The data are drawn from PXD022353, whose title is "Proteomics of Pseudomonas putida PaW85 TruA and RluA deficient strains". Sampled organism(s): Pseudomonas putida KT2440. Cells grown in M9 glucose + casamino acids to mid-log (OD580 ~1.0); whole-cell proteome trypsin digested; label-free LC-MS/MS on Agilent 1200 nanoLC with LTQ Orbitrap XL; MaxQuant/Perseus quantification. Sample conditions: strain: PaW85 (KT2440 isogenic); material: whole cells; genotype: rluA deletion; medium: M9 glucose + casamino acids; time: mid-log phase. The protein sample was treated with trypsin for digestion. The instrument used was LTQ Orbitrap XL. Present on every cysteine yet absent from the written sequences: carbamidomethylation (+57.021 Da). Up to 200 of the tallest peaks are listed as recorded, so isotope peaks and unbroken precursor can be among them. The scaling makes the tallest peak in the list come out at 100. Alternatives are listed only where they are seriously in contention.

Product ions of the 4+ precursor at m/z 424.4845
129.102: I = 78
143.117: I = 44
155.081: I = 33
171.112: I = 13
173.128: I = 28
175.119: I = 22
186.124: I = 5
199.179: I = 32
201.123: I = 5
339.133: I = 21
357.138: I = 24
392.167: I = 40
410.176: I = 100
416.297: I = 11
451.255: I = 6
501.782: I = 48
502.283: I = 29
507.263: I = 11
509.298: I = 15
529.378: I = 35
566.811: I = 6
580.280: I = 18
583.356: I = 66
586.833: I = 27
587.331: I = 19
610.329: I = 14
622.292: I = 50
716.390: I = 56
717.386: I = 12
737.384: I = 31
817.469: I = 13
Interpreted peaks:
ion	m/z
IG-CO internal	143.12
IG internal	171.11
y1	175.12
GK internal	186.12
b5-H2O	392.17
b5	410.18
y8(2+)	451.26
y9(2+)	501.78
y9(2+) M+1	502.28
b7	580.28
y5-H2O	583.36
y11(2+)	586.83
y11(2+) M+1	587.33
y6	716.39
Putative peptide: HGGSAIGLTGKDAELIR - fairly confident, 90%
Precursor mass error: -1.3 ppm
Matched intensity: 54%
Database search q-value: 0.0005
Order not shown by the fragments: H1-A5, G10-K11, D12-I16